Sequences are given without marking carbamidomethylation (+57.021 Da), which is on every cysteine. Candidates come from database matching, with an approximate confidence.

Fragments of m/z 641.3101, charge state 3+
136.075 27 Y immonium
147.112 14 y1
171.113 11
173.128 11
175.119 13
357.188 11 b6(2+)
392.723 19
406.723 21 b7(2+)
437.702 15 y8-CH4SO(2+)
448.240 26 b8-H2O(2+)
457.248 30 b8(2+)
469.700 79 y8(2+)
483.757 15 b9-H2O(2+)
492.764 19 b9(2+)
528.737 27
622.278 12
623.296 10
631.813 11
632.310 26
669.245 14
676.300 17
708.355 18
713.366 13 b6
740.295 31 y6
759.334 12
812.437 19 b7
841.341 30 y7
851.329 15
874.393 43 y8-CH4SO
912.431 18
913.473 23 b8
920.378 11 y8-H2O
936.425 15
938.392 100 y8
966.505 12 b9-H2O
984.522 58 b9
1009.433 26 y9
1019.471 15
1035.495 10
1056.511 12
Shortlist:
1. KGHYLNVTAPTADEM[Oxidation]MK (55%)
2. KGHYLNVTAPTADEMM[Oxidation]K (45%)
Too few site-determining ions to place the modification firmly.
From protein: Form I ribulose bisphosphate carboxylase large subunit (JAZ07_16005, A0A9E4N5G2)

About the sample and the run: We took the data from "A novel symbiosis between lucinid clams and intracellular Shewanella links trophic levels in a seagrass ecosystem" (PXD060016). Digestion enzyme: trypsin. Instrument used: Q Exactive HF. Fragmentation used: HCD.